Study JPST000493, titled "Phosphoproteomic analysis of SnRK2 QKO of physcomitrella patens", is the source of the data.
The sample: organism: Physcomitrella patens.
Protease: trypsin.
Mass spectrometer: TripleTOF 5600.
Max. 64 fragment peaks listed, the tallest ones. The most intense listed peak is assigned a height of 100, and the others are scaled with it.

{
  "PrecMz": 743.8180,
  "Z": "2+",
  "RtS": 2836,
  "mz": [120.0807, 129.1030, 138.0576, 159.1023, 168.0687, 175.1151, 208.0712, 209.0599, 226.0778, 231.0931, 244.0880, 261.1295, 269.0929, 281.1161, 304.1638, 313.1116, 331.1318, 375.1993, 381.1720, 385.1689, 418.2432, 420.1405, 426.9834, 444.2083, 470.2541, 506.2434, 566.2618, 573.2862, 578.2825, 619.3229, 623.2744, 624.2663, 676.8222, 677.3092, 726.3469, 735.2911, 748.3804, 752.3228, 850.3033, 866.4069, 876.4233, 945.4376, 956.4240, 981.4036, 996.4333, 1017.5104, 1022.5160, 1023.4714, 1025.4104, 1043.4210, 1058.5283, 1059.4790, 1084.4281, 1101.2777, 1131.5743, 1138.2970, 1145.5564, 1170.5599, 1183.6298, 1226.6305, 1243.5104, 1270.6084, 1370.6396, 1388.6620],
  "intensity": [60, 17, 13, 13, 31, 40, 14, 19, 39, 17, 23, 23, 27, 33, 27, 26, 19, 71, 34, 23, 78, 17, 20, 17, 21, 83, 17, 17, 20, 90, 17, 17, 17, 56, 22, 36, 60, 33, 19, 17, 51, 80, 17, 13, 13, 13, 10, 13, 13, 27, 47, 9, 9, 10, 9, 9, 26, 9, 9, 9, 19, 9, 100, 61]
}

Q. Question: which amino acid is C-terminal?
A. That is arginine (R).

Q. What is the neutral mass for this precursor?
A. The value is 1485.621 Da, the product of (m/z − 1.00728) and 2.

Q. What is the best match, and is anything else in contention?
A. ENSLS[Phospho]QELMAER, probability 0.99

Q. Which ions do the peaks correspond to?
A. 304.1638 [y2 +ER]; 375.1993 [y3 +A]; 506.2434 [y4 +M]; 619.3229 [y5 +L]; 748.3804 [y6 +E]; 876.4233 [y7 +Q]; 1043.4210 [y8 +S[Phospho]]; 244.0880 [b2 +EN]; 444.2083 [b4 +SL]; 981.4036 [b8]; 945.4376 [y8-H3PO4]; 1025.4104 [y8-H2O]; 1058.5283 [y9-H3PO4]; 1145.5564 [y10-H3PO4]; 573.2862 [y10-H3PO4(2+)]; 226.0778 [b2-H2O]; 313.1116 [b3-H2O]; 850.3033 [b7-H2O]; 735.2911 [parent-NH3(2+)]

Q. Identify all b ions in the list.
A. b2, b4 and b8.

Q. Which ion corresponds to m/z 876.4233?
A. Peak at m/z 876.4233, assigned y7: the last 7 residues (QELMAER), charge 1+.

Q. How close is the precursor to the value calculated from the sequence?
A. Error +2.9 ppm vs. calculated m/z 743.8158.

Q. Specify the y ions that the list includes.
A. y2, y3, y4, y5, y6, y7 and y8.